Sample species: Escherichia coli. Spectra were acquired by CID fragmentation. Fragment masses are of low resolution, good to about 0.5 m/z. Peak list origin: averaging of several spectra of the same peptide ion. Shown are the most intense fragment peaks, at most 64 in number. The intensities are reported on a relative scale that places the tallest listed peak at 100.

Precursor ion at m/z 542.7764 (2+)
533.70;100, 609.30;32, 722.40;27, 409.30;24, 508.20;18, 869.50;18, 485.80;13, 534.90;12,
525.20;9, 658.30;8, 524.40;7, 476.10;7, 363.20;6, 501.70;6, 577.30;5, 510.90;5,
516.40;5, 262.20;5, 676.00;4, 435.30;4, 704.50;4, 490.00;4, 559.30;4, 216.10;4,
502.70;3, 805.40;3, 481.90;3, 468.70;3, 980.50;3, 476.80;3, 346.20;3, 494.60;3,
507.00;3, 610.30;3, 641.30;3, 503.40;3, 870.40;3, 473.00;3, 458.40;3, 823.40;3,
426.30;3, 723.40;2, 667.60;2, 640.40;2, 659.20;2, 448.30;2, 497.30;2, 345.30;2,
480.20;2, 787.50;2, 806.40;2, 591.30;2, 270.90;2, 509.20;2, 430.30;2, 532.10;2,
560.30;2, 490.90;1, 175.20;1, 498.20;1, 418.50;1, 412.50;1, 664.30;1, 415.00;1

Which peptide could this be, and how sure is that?
NTM(+15.99)LTVFSR - 99%

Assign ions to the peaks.
216.10 is b2; 262.20 is y2; 346.20 is b3-17; 363.20 is b3; 409.30 is y3; 435.30 is y7^2+; 476.10 is b4; 485.80 is y8^2+; 508.20 is y4; 509.20 is y4 iso1; 533.70 is parent-18^2+; 559.30 is b5-18; 577.30 is b5; 609.30 is y5; 610.30 is y5 iso1; 658.30 is b6-18; 659.20 is b6-18 iso1; 704.50 is y6-18; 722.40 is y6; 723.40 is y6 iso1; 805.40 is b7-18; 823.40 is b7; 869.50 is y7; 870.40 is y7 iso1

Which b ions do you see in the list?
b2, b3, b4, b5 and b7.

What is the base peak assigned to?
m/z 533.70 is labelled parent-18^2+, which refers to the whole peptide after loss of water.

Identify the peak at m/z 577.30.
It is b5 at m/z 577.30: the first 5 residues (NTMLT), charge 1+.